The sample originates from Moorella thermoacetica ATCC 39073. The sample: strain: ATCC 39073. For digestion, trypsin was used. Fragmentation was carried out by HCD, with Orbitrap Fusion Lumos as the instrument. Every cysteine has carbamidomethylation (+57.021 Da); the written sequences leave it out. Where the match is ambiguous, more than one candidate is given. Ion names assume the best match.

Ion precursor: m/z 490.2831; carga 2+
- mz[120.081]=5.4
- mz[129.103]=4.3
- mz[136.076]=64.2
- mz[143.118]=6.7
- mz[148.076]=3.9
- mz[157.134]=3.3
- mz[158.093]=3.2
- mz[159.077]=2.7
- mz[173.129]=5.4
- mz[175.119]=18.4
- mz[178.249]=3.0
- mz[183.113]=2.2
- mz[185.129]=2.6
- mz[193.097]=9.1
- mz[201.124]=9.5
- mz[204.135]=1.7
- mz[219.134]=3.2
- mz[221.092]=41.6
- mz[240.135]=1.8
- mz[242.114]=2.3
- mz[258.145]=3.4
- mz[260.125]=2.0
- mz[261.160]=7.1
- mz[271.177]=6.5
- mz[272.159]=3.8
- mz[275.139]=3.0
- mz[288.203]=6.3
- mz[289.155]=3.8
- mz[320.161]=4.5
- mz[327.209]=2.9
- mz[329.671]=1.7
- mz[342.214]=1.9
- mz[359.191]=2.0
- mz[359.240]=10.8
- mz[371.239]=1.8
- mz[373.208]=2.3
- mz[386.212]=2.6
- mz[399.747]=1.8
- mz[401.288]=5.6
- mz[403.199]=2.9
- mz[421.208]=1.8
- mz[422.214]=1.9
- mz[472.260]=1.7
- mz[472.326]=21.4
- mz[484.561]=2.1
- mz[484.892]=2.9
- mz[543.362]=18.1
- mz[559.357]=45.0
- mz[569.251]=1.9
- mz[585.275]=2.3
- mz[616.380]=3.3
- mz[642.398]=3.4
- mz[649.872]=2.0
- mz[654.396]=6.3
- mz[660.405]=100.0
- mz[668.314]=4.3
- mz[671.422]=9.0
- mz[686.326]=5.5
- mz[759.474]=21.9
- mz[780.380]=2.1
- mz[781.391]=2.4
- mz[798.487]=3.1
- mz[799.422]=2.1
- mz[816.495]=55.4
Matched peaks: 660.405 = y(6); 136.076 = imm(Y); 816.495 = y(8); 559.357 = y(5); 221.092 = b(2); 759.474 = y(7); 472.326 = y(4); 175.119 = y(1); 201.124 = internal VT; 193.097 = a(2); 271.177 = y(2)-17; 288.203 = y(2); 401.288 = y(3); 173.129 = internal VT-28; 320.161 = b(3); 272.159 = internal SAI; 258.145 = internal GVT; 642.398 = y(6)-18; 157.134 = internal AI-28; 158.093 = y(1)-17; 798.487 = y(8)-18; 403.199 = b(4)-18; 159.077 = internal SA; 185.129 = internal AI; 242.114 = internal TSA-18; 373.208 = internal TSAI; 183.113 = internal VT-18; 260.125 = internal TSA; 359.191 = internal VTSA; 240.135 = internal GVT-18; 421.208 = b(4); 371.239 = y(7)-18^2; 399.747 = y(8)-18^2
Proposed peptide: YGVTSAILR (prob. 99%)
Chemical formula: C44H74N12O13; Monoisotopic mass: 978.5498 Da; Mass error: +1.9 ppm; Share of listed intensity explained: 78%; Bonds covered: 8 of 8; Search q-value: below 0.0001; Stretches of unproven order: none
Apparently also in the isolation window: VGQHYTIQAIAIR (3+), giving 359.240 = y(3); 422.214 = b(4); 543.362 = y(5); 585.275 = b(5); 671.422 = y(6); 686.326 = b(6)